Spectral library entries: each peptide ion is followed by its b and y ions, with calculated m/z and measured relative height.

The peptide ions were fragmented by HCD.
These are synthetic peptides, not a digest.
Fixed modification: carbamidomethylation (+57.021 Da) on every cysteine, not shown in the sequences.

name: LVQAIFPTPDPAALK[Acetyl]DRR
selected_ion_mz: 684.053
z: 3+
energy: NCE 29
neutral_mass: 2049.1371
MZ, Relative intensity, Ion
166.114, 0.03, y2^2+
175.119, 0.03, y1
213.160, 0.09, b2
331.220, 0.14, y2
341.218, 0.23, b3
412.255, 0.28, b4
484.785, 0.84, y8^2+
525.340, 0.09, b5
590.825, 0.10, y10^2+
641.349, 0.05, y11^2+
672.408, 0.02, b6
689.875, 0.96, y12^2+
763.410, 1.00, y13^2+
819.952, 0.37, y14^2+
855.470, 0.33, y15^2+
919.500, 0.10, y16^2+
968.564, 0.14, y8

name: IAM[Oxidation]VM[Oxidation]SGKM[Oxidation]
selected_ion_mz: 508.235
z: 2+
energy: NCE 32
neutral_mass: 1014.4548
MZ, Relative intensity, Ion
166.053, 0.59, y1
185.128, 0.60, b2
294.148, 0.16, y2
332.164, 0.49, b3
351.170, 0.24, y3
416.174, 0.30, y7^2+
431.232, 0.05, b4
438.202, 0.64, y4
451.693, 0.15, y8^2+
585.237, 0.75, y5
684.305, 1.00, y6
831.341, 0.50, y7
850.416, 0.05, b8
902.378, 0.53, y8

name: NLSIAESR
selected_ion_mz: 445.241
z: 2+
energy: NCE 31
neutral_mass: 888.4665
MZ, Relative intensity, Ion
175.119, 0.06, y1
228.134, 0.17, b2
262.151, 0.13, y2
315.166, 0.04, b3
391.194, 0.04, y3
462.231, 0.25, y4
575.315, 0.22, y5
662.347, 1.00, y6
775.431, 0.03, y7

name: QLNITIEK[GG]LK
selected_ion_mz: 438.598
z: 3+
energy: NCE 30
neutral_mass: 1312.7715
MZ, Relative intensity, Ion
147.113, 0.23, y1
242.150, 0.17, b2
260.197, 0.24, y2
356.193, 0.31, b3
469.277, 0.31, b4
502.335, 0.58, y3
570.325, 0.15, b5
631.377, 1.00, y4
744.461, 0.56, y5
845.509, 0.22, y6

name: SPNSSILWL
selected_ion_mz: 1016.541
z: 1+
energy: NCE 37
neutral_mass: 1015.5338
MZ, Relative intensity, Ion
185.092, 0.47, b2
299.135, 1.00, b3
318.181, 0.09, y2
386.167, 0.69, b4
473.199, 0.35, b5
586.283, 0.11, b6
699.367, 0.03, b7

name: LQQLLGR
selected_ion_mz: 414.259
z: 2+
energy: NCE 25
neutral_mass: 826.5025
MZ, Relative intensity, Ion
175.119, 0.02, y1
232.140, 0.14, y2
242.150, 0.35, b2
345.224, 0.14, y3
357.716, 0.06, y6^2+
370.208, 0.07, b3
458.309, 0.22, y4
483.293, 0.02, b4
586.367, 1.00, y5
714.426, 0.09, y6